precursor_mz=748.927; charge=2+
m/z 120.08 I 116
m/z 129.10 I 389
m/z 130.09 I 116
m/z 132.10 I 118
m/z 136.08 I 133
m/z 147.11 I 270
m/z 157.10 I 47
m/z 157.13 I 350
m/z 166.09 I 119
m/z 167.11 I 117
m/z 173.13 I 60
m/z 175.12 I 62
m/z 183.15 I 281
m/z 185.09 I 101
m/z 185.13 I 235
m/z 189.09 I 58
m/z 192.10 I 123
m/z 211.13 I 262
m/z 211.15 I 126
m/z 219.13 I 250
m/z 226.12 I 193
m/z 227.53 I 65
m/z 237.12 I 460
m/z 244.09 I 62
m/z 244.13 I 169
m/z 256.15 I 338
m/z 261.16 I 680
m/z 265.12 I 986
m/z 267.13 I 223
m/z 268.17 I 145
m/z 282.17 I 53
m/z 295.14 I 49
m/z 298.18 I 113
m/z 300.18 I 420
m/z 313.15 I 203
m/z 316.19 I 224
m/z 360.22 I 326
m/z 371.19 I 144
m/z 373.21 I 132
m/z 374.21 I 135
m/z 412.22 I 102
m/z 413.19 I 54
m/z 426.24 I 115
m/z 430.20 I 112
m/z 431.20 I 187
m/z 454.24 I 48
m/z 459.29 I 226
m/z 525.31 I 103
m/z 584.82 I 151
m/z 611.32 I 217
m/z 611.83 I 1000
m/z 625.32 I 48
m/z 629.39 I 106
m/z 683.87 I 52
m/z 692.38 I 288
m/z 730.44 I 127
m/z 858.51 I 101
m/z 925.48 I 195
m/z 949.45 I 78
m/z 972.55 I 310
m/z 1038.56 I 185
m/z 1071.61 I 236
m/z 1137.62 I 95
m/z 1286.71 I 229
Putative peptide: LPSQVNQTGIVVNK - 0.99
Formula: C65H113N19O21
Calculated monoisotopic mass: 1495.8358 Da
Protein match: Efflux transporter, HAE1 family, inner membrane component (MXAN_5032, Q1D2D6)
Location: 119-132
Order not fixed by the main ion series: none
Annotation:
261.16	y_2
129.10	y_1-18
360.22	y_3
972.55	y_9
692.38	y_13^2
183.15	a_2
147.11	y_1
1071.61	y_10
1286.71	y_12
459.29	y_4
925.48	b_9
1038.56	b_10
244.13	y_2-17
730.44	y_7
211.15	b_2
130.09	y_1-17
426.24	b_4
298.18	b_3
629.39	y_6
525.31	b_5
858.51	y_8
1137.62	b_11
683.87	y_13-17^2

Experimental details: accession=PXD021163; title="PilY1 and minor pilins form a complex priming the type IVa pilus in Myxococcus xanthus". The specimen is from Myxococcus xanthus DK 1622. Sample conditions: strain: DK1622 derivative. Protein digestion was performed with trypsin. Spectra were acquired on Q Exactive.